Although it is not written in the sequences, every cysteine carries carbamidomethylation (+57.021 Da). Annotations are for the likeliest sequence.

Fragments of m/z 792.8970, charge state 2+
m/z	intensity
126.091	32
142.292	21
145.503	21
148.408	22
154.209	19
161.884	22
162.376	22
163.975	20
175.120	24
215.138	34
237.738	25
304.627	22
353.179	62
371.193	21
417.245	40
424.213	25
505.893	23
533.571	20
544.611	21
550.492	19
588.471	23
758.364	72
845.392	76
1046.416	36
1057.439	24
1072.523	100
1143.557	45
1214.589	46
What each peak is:
175.12 y1
417.25 y3
758.36 y6
845.39 y7
1072.52 y9
1143.56 y10
1214.59 y11
371.19 b3
353.18 b3-H2O
424.21 b4-H2O
215.14 a2
126.09 imm(K(ac)-NH3)
Sequence: ELQAAGK(+42.01)SPEDLER
Assignment confidence: 99%
Molecular formula: C66H109N19O26 | Matched intensity: 62% | Bonds covered: 7 of 13 | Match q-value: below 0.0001 | Species: Homo sapiens | Residues the ladder does not order: E1-Q3, G6-K7, P9-D11, L12-E13

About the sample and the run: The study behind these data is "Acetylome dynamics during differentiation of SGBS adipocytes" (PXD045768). The sample comes from Homo sapiens. Sample details: strain: SGBS; material: differentiating adipocytes (cells); treatment: adipogenic differentiation; extract: acetyl-lysine immunoaffinity enriched peptides. Proteolysis was carried out with trypsin. Spectra were acquired on Q Exactive HF.